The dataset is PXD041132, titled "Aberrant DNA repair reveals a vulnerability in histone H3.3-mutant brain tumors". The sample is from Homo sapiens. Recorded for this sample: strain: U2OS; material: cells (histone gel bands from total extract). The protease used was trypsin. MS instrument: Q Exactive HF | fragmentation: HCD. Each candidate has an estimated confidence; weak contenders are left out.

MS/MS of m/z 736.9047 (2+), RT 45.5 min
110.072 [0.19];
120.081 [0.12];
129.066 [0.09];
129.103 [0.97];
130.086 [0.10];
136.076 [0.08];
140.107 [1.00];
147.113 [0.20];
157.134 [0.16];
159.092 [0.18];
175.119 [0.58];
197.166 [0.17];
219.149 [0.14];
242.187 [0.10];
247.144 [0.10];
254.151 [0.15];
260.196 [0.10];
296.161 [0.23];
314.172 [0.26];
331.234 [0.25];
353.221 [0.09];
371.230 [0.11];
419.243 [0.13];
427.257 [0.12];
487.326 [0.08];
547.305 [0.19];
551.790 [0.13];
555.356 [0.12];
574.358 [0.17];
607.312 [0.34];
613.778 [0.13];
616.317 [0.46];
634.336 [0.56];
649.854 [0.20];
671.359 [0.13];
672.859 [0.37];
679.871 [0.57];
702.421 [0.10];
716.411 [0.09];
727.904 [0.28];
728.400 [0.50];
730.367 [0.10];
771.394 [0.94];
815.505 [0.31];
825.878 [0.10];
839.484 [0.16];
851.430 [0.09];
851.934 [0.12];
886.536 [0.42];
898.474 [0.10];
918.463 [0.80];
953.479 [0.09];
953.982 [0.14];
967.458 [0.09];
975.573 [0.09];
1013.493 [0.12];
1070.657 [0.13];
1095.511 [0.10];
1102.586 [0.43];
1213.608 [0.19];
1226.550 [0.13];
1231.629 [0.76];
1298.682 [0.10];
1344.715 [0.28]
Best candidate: KIEK[Propionyl]FHSQLMR
Confidence: 0.90
Molecular formula: C66H109N19O17S
Monoisotopic mass: 1471.7970 Da
Bond coverage: 9 of 10
Protein match: Signal recognition particle 9 kDa protein (SRP9, P49458)
Species: Homo sapiens
Residues whose order the peaks leave open: L9-M10
Peak assignments: 110.072: imm(H); 120.081: imm(F); 175.119: y1; 242.187: b2; 296.161: int. EK[Propionyl]-H2O; 314.172: int. EK[Propionyl]; 353.221: b3-H2O; 371.230: b3; 419.243: y3; 427.257: int. IEK[Propionyl]; 547.305: y4; 551.790: y8^2; 555.356: b4; 607.312: y9-H2O^2; 616.317: y9^2; 634.336: y5; 649.854: b10^2; 672.859: y10^2; 702.421: b5; 727.904: p-H2O^2; 728.400: p-NH3^2; 771.394: y6; 839.484: b6; 918.463: y7; 1102.586: y8; 1213.608: y9-H2O; 1231.629: y9; 1344.715: y10